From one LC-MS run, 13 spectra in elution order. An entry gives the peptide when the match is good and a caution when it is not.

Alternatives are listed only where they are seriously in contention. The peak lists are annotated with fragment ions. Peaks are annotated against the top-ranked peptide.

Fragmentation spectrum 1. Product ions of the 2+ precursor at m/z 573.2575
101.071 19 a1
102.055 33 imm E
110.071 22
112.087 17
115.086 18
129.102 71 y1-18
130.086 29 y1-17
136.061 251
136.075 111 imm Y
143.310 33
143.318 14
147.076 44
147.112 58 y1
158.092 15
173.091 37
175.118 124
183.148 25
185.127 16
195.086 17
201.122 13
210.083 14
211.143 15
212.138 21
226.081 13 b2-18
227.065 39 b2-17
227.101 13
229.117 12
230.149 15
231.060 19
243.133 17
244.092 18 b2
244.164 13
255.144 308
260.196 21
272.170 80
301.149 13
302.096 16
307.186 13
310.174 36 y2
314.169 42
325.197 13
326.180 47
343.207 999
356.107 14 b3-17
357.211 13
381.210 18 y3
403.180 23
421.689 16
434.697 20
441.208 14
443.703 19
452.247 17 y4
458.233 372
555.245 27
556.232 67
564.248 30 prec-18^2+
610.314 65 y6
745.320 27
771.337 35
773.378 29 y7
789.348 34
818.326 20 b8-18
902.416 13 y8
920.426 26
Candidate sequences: {"QDEYGTAAYK": "good, 90%"}

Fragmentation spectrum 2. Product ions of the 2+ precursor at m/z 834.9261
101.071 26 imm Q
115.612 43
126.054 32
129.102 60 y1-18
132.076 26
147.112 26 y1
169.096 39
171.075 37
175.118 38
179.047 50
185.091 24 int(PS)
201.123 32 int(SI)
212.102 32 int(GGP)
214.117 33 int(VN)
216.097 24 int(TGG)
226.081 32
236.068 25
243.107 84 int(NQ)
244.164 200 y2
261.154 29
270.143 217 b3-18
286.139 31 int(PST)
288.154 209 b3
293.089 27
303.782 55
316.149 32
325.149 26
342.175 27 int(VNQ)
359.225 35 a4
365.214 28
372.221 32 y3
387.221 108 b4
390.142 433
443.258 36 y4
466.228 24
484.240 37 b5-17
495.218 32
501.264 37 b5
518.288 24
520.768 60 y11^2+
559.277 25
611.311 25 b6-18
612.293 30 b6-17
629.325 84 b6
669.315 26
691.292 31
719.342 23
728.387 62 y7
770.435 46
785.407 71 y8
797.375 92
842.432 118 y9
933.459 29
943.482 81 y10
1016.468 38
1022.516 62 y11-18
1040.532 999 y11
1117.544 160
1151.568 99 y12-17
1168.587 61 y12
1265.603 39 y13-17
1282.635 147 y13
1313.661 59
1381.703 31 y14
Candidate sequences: {"SSIVNQPTGGPSTAQPK": "firm, 99%"}

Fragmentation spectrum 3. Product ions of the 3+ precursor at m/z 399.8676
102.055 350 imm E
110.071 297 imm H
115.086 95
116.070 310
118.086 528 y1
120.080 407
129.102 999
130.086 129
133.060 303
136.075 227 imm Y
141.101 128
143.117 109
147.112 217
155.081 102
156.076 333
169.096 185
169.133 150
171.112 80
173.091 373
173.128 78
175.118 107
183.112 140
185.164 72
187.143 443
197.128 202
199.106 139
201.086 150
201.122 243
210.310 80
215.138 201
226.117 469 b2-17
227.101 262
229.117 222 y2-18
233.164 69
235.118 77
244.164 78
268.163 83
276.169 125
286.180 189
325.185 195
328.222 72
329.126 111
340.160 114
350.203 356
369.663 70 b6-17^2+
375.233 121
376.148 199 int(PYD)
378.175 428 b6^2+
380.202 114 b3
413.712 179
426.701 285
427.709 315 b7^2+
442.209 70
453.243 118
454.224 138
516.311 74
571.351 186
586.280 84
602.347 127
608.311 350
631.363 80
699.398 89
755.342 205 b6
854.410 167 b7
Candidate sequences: {"KNHPYDVPEV": "fair, 70%"}

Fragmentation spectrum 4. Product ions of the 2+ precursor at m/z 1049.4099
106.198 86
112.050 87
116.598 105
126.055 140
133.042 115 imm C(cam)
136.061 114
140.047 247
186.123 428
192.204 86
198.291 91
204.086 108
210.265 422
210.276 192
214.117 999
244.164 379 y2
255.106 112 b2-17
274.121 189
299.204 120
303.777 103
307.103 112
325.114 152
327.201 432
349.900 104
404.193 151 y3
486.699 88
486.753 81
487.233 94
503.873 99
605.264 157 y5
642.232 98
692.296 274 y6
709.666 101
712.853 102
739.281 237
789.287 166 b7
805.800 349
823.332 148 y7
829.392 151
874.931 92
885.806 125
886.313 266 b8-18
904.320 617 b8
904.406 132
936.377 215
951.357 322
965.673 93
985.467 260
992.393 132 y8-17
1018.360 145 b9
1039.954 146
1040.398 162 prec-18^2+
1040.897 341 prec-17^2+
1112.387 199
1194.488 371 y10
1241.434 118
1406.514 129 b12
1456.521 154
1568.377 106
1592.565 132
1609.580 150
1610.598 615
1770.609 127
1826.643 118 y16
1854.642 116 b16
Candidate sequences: {"DRGEC[Carbamidomethyl]GNN[Deamidated]NAWMSSNC[Carbamidomethyl]PK": "good, 90%"}

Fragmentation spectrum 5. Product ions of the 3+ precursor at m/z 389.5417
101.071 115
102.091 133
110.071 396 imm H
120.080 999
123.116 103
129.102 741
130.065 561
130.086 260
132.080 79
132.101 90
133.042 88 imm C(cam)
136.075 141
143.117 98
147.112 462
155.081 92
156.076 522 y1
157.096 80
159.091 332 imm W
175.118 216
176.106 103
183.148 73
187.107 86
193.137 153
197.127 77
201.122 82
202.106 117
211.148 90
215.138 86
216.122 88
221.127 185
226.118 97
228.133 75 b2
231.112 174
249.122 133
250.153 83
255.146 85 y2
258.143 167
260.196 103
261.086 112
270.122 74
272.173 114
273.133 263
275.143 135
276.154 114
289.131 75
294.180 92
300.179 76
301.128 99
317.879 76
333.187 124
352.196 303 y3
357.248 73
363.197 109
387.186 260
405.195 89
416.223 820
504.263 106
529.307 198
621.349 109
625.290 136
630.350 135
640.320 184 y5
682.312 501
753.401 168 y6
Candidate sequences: {"INWIC[Carbamidomethyl]KPVH": "good, 85%"}

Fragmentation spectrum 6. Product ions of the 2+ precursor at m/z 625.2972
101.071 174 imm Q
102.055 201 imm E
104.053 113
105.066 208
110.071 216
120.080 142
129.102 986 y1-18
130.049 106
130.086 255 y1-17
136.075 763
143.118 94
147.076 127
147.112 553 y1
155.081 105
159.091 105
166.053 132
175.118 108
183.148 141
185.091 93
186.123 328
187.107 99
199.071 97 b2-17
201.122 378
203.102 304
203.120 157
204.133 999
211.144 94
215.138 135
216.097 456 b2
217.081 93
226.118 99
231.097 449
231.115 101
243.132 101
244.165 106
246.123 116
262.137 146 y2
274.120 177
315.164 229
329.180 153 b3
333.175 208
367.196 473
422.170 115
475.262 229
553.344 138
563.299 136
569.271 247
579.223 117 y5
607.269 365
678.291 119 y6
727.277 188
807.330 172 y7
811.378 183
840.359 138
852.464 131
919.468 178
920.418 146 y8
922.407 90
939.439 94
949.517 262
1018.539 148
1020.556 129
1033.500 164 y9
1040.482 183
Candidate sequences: {"SQLLEVSDDDK as its M+1 isotope": "good, 90%"}

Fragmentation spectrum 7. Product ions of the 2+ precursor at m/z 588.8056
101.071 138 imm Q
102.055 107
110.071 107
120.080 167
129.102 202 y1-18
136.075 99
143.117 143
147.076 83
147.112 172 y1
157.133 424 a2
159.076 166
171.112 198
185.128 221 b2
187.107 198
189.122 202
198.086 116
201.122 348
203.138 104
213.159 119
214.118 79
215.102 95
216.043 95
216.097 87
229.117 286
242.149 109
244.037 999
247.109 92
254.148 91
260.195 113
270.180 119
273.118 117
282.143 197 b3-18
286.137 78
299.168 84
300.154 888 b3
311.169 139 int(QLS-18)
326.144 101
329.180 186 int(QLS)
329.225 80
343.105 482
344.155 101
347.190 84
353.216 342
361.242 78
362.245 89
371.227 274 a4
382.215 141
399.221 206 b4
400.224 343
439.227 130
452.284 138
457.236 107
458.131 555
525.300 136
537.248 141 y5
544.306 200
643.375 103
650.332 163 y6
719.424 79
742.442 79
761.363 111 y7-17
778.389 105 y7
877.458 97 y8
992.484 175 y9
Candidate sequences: {"ALDVQLSDTSK": "firm, 99%"}

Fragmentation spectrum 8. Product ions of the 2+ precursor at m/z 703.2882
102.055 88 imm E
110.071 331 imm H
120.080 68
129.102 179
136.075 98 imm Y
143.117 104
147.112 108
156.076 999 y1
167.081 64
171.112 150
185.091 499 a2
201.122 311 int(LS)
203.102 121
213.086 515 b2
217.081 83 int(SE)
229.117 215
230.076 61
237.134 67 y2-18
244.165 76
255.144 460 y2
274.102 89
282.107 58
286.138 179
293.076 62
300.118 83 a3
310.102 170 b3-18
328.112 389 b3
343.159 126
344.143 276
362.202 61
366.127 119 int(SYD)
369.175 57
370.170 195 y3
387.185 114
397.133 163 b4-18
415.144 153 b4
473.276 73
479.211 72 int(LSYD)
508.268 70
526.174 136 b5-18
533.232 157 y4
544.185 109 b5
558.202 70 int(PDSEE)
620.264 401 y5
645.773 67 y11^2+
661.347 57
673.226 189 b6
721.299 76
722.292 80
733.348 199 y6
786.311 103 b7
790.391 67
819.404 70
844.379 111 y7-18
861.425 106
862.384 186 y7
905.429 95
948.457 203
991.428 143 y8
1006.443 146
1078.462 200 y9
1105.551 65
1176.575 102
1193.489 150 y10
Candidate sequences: {"DPDSEELSYDVH": "firm, 99%"}

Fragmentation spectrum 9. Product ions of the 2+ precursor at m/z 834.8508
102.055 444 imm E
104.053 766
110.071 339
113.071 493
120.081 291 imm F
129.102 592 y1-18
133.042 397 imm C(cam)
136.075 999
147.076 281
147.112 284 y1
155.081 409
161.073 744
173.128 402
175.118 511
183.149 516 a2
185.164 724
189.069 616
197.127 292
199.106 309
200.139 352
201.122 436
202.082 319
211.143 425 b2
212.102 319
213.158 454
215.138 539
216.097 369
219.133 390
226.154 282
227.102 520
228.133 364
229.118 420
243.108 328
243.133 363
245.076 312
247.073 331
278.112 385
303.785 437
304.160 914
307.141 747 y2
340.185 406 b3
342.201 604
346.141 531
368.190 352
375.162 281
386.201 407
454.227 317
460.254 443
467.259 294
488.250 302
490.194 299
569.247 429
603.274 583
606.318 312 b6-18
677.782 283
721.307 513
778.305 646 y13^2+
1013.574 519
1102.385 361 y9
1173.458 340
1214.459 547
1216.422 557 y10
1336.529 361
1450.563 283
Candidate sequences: {"IPEINGC[Carbamidomethyl]SNDFDC[Carbamidomethyl]K": "firm, 99%"}

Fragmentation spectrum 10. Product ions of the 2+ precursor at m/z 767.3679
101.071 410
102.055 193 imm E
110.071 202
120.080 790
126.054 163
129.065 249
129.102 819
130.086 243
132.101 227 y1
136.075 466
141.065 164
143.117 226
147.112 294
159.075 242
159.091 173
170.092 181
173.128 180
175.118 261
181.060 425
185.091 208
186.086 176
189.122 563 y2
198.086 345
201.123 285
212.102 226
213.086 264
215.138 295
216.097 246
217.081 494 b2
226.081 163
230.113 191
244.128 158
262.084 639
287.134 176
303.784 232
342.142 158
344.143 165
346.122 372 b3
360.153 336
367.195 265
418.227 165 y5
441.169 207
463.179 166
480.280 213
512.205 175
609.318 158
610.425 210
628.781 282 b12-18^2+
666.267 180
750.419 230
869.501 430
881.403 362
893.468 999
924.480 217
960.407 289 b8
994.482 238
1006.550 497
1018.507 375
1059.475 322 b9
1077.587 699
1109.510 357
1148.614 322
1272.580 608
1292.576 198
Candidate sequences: {"TDELKEEDVGTGAGL": "good, 85%"}

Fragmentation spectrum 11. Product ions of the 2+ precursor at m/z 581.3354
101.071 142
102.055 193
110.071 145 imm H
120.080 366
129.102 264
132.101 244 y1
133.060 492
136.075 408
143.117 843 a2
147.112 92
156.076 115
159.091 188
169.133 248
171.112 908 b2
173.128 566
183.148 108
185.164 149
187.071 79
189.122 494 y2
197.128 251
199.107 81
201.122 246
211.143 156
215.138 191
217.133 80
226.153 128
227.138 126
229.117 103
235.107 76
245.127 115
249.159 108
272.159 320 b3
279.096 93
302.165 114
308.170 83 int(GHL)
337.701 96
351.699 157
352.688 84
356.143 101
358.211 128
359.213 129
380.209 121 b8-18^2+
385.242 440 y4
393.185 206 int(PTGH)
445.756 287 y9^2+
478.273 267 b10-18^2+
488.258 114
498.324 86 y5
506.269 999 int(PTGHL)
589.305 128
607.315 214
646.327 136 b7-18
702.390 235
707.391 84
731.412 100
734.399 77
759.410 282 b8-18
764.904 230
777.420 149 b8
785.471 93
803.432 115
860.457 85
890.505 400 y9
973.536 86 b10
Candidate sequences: {"GLTPTGHLPVGL": "firm, 99%"}

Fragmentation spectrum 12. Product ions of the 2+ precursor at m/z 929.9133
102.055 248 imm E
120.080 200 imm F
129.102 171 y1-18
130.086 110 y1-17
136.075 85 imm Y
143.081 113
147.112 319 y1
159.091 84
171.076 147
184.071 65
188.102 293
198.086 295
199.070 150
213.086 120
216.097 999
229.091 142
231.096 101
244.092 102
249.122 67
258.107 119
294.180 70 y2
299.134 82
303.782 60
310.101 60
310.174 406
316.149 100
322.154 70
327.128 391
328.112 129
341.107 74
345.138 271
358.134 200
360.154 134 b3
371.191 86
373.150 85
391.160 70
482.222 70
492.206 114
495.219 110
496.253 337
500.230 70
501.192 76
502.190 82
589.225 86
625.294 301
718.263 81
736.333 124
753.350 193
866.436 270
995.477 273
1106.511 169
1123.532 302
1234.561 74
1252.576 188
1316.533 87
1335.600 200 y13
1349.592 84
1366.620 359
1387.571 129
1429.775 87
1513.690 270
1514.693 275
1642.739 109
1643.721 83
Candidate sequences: {"FPDYPDEDEGGSAAIFK as its M+1 isotope": "good, 85%"}

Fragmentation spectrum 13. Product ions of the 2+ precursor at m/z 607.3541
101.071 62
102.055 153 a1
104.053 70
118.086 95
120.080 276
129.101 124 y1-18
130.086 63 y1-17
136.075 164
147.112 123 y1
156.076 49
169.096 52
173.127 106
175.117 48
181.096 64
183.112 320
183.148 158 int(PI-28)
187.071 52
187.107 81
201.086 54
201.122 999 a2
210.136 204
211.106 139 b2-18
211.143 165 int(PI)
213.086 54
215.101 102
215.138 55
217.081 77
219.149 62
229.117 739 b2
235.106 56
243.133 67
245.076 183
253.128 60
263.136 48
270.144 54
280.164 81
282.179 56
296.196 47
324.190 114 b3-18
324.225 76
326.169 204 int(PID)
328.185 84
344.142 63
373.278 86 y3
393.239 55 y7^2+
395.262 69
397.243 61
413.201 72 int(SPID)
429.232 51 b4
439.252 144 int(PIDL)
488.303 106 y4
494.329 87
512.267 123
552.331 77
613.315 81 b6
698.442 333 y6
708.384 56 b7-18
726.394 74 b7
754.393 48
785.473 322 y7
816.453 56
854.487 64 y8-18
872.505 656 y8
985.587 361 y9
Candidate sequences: {"EVISSPIDLLK": "firm, 99%"}

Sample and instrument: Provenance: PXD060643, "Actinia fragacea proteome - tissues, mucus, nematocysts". Source organism: Actinia fragacea. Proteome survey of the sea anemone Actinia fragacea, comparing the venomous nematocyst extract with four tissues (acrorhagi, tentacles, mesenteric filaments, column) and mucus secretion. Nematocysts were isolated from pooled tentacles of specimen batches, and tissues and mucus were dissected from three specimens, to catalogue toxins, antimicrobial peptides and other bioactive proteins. The sample: extract: SDT buffer protein extract, trypsin digest. The sample was digested using trypsin. Tandem mass spectra were obtained on Q Exactive HF by means of HCD fragmentation.